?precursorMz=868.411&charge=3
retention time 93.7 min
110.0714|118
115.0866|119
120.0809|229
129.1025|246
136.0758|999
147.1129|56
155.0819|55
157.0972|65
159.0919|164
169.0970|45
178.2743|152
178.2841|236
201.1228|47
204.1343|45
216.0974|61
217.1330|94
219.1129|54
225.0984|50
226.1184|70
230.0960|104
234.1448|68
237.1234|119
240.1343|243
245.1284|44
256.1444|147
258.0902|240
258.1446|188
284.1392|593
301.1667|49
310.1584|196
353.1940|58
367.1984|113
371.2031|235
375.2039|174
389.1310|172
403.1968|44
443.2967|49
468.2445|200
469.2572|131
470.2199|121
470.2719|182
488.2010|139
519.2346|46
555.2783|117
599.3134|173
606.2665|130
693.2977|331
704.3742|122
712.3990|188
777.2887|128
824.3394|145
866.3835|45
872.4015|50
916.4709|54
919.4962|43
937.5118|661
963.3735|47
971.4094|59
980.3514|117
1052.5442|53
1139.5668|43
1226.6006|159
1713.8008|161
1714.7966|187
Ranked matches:
- VGTYPWWPC[+57.0215]MVSSDPQLEVHSK - 99%
PTMs: carbamidomethylation on C9; Chemical formula: C118H171N29O34S2; Calculated mass: 2602.1985 Da; Cleavages seen: 13 of 21; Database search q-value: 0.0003; From protein: Histone-lysine N-methyltransferase NSD3 (Nsd3, Q6P2L6); Position in protein: 278-299; Residues whose order the peaks leave open: V1-G2, Y4-W7, P8-V11, P15-Q16
Peak annotations:
H immonium: 110.0714
a2: 129.1025
Y immonium: 136.0758
y1: 147.1129
b2: 157.0972
W immonium: 159.0919
internal HS: 225.0984
internal PQ: 226.1184
internal PC[+57.0215]-CO: 230.0960
y2: 234.1448
b3-H2O: 240.1343
internal PW-CO: 256.1444
internal PC[+57.0215]: 258.0902
b3: 258.1446
internal PW: 284.1392
y3-H2O: 353.1940
y3: 371.2031
internal PC[+57.0215]M: 389.1310
b4-H2O: 403.1968
internal PQLE: 468.2445
y8²⁺: 469.2572
internal PWW: 470.2199
y4: 470.2719
internal PC[+57.0215]MV: 488.2010
y5: 599.3134
internal PQLEVH: 704.3742
y6: 712.3990
b7-H2O: 872.4015
y8-H2O: 919.4962
y8: 937.5118
y9: 1052.5442
y10: 1139.5668
y11: 1226.6006
y15: 1713.8008
y15 isotope: 1714.7966

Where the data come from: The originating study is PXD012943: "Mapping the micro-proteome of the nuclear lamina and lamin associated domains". Derived from Mus musculus. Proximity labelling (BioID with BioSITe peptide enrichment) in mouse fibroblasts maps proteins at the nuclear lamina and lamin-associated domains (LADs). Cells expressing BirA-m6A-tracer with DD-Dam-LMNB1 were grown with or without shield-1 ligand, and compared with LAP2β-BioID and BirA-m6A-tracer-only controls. The peptides come from proteins digested with trypsin. Tandem mass spectra were obtained on LTQ Orbitrap by means of HCD fragmentation.